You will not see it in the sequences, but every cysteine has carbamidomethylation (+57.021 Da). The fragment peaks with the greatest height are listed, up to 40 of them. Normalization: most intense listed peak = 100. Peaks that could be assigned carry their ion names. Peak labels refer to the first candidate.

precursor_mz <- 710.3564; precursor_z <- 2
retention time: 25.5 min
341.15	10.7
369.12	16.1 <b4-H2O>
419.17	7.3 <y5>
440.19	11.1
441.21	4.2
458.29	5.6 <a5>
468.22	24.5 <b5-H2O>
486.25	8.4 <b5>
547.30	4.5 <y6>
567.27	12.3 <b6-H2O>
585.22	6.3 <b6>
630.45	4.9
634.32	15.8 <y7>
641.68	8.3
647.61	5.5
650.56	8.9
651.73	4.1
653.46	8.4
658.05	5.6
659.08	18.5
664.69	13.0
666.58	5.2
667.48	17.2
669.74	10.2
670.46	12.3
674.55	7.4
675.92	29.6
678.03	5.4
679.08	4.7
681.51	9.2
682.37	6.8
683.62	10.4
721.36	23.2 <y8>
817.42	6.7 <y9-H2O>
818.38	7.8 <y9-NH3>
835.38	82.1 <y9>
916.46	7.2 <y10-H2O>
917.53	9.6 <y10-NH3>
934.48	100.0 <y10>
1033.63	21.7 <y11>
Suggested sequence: EGSLVVNSSQGGGTK
Reliability: confident
Modified residues: none | Chemical formula: C57H98N18O24 | Share of listed intensity explained: 62%

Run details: enzyme=trypsin. Low-resolution MS/MS; allow 0.5 m/z on fragment masses.